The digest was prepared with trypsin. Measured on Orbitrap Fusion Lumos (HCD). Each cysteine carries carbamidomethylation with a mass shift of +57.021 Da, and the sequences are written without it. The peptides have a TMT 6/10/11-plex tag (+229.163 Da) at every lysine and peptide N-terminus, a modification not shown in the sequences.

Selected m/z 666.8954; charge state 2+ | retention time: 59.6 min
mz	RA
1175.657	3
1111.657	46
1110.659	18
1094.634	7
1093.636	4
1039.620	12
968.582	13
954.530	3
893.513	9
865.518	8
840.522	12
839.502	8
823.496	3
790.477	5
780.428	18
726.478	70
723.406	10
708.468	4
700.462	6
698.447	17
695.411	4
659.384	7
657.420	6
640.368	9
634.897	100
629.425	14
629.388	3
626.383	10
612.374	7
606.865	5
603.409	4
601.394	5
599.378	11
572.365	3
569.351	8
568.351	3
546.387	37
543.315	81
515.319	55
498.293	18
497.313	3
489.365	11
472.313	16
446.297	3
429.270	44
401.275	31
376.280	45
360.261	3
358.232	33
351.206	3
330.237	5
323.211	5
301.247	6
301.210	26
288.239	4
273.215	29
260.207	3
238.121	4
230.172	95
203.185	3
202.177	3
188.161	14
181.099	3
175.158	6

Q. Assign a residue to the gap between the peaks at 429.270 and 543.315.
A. Delta = 114.045; match: asparagine (N) (residue mass 114.043).

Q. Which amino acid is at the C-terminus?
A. Lysine, i.e. K.

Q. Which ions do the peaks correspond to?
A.
y1	376.280
y2	489.365
y3	546.387
y5	790.477
b1	301.210
b2	358.232
b3	429.270
b4	543.315
b5	640.368
y4-CH4SO	629.425
y5-CH4SO	726.478
y6-CH4SO	840.522
y8-CH4SO	968.582
b6-CH4SO	723.406
b7-CH4SO	780.428
b8-CH4SO	893.513
a1	273.215
a2	330.237
a3	401.275
a4	515.319
a5	612.374
parent-CH4SO²⁺	634.897
intact tag	230.172

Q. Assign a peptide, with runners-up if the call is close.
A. AGANPM[Oxidation]GIK (near certain)

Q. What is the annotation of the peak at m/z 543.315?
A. The peak at m/z 543.315 is assigned to b4, which represents the first 4 residues (AGAN), charge 1+.

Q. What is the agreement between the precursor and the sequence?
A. Taking 666.8891 as the calculated m/z, the error equals +9.4 ppm.